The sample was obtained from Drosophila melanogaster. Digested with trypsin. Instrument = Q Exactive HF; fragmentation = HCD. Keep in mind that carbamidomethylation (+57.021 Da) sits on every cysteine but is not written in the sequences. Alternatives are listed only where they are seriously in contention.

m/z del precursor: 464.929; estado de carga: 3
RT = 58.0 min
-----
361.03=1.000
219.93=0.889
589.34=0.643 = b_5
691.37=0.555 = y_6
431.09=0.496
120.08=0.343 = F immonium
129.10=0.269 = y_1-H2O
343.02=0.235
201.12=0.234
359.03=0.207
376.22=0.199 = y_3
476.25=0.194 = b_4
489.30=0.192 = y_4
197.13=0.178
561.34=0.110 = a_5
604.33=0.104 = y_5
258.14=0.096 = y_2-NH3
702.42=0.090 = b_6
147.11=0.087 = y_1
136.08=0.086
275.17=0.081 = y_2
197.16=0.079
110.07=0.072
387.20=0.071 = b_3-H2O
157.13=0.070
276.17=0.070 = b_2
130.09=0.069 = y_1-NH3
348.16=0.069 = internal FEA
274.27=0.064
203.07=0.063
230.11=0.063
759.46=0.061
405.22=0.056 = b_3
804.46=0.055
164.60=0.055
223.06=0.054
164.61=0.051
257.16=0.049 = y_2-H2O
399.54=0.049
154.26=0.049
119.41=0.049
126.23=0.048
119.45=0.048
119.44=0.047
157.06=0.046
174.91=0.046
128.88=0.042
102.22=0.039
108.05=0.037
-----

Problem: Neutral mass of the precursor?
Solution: Subtract 1.00728 from the m/z and multiply the result by 3: 1391.765 Da.

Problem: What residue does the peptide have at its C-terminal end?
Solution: Lysine, symbol K.

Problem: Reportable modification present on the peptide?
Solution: No modifications to list.

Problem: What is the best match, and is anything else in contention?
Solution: KFEALISDLTQK
Est. probability: 99%
Lower-ranked matches: none found

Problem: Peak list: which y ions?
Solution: y1, y2, y3, y4, y5 and y6.

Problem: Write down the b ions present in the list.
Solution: b2, b3, b4, b5 and b6.

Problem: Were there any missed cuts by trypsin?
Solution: 1 in total, after K1.

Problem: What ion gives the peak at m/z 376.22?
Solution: The peak at m/z 376.22 belongs to y_3, i.e. the last 3 residues (TQK), charge 1+.